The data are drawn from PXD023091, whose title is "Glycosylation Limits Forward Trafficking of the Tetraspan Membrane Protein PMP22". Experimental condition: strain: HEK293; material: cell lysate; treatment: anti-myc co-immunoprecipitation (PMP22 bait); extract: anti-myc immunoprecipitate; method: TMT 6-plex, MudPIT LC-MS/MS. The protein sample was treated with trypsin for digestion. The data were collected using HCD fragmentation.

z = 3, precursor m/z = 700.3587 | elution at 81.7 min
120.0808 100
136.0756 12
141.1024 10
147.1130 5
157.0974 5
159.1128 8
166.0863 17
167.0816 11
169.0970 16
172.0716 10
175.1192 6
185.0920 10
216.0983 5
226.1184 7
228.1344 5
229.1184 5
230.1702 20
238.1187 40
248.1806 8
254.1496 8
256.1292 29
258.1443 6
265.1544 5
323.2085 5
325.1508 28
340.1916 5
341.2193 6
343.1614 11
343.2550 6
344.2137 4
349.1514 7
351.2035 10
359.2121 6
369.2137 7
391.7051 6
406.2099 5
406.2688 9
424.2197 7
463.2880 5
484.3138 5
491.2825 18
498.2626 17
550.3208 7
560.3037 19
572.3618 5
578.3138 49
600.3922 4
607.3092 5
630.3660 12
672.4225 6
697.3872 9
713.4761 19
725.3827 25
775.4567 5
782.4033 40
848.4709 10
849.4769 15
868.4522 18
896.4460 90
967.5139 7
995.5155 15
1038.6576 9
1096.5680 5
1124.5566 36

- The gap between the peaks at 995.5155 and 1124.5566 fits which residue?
  The gap equals 129.0411 and corresponds to glutamate (E), which has a residue mass of 129.0426.

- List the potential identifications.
  (tmt)-GGFSFGNVEPASLPSASVF
Confidence: 0.99
Competing matches: none in contention

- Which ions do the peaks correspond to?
  m/z 120.0808: immonium F
m/z 141.1024: PA-CO internal
m/z 157.0974: PS-CO internal
m/z 166.0863: y1
m/z 167.0816: PS-H2O internal
m/z 169.0970: PA internal
m/z 172.0716: GN internal
m/z 185.0920: PS internal
m/z 229.1184: VE internal
m/z 230.1702: whole tag
m/z 238.1187: PAS-H2O internal
m/z 256.1292: PAS internal
m/z 258.1443: ASV internal
m/z 265.1544: y2
m/z 325.1508: NVE-H2O internal
m/z 343.1614: NVE internal
m/z 344.2137: b2
m/z 369.2137: PASL internal
m/z 463.2880: a3
m/z 491.2825: b3
m/z 550.3208: a4
m/z 560.3037: b4-H2O
m/z 578.3138: b4
m/z 607.3092: y6
m/z 697.3872: a5
m/z 725.3827: b5
m/z 782.4033: b6
m/z 868.4522: a7
m/z 896.4460: b7
m/z 967.5139: a8
m/z 995.5155: b8
m/z 1096.5680: a9
m/z 1124.5566: b9

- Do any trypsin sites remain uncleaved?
  No missed cleavages.